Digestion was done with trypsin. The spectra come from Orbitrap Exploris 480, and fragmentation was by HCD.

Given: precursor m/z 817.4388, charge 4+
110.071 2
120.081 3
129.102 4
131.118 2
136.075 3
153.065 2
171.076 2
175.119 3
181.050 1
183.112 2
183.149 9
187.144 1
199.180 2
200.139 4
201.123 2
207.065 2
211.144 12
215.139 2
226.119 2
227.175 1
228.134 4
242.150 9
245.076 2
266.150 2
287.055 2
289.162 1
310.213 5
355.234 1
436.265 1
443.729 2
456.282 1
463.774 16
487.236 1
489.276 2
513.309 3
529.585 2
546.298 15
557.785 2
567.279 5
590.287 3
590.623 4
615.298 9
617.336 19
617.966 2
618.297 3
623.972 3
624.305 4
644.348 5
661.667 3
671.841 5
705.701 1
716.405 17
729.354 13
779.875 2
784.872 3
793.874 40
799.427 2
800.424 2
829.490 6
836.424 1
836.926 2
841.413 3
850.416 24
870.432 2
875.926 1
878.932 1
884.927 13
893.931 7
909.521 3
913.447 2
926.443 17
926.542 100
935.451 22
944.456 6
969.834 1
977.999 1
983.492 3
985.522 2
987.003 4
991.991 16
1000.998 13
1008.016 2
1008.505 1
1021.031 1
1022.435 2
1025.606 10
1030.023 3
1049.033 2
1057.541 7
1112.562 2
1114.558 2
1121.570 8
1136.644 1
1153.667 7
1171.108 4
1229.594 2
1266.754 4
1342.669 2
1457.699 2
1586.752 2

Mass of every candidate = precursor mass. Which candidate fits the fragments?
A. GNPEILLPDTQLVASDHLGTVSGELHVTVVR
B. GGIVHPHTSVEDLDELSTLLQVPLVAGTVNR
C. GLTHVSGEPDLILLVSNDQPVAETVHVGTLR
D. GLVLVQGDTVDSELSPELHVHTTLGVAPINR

B

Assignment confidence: 99%
Fragment matches: 110.07 is Imm-H; 175.12 is y1; 183.11 is internal-LS-H2O; 183.15 is internal-PL-CO; 187.14 is internal-TL-CO; 199.18 is internal-LL-CO; 200.14 is a3; 201.12 is internal-LS; 211.14 is internal-PL; 215.14 is internal-TL; 227.18 is internal-LL; 228.13 is b3; 242.15 is internal-LQ; 245.08 is internal-ED; 289.16 is y2; 310.21 is internal-VPL; 355.23 is internal-LLQ; 443.73 is b9++; 456.28 is internal-TLLQ; 463.77 is y9++; 489.28 is y4; 513.31 is y10++; 529.59 is b15+++; 546.30 is y5; 557.79 is b11++; 567.28 is b16+++; 615.30 is b12++; 617.34 is y6; 671.84 is b13++; 716.41 is y7; 729.35 is b14++; 784.87 is b15-H2O++; 793.87 is b15++; 799.43 is b8; 829.49 is y8; 841.41 is b16-H2O++; 850.42 is b16++; 884.93 is b17-H2O++; 893.93 is b17++; 909.52 is y9-NH3; 926.54 is y9; 935.45 is b18-H2O++; 944.46 is b18++; 985.52 is b10; 991.99 is b19-H2O++; 1001.00 is b19++; 1025.61 is y10; 1057.54 is b20++; 1112.56 is b21-H2O++; 1114.56 is b11; 1121.57 is b21++; 1136.64 is y11-NH3; 1153.67 is y11; 1171.11 is b22++; 1229.59 is b12; 1266.75 is y12; 1342.67 is b13; 1457.70 is b14; 1586.75 is b15